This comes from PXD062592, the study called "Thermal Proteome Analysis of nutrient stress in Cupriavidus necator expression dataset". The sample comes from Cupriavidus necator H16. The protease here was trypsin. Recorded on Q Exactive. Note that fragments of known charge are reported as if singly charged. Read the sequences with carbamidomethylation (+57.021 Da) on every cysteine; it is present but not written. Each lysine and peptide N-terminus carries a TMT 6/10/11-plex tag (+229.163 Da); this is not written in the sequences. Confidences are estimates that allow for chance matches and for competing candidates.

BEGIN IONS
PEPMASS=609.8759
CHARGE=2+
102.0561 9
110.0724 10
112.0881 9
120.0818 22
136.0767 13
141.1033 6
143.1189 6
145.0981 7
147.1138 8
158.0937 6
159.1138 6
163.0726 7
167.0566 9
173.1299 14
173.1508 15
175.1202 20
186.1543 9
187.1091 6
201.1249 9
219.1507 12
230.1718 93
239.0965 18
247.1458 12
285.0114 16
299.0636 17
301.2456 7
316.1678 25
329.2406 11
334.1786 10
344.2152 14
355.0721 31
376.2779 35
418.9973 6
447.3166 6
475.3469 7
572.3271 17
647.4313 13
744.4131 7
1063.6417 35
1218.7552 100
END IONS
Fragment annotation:
- y1, 376.2779
- y2, 475.3469
- y4, 647.4313
- b1, 344.2152
- b3, 572.3271
- b5, 744.4131
- p, 1218.7552
- intact tag, 230.1718
Putative peptide: NIDATVK
Match probability: 55%
Precursor neutral mass: 1217.737 Da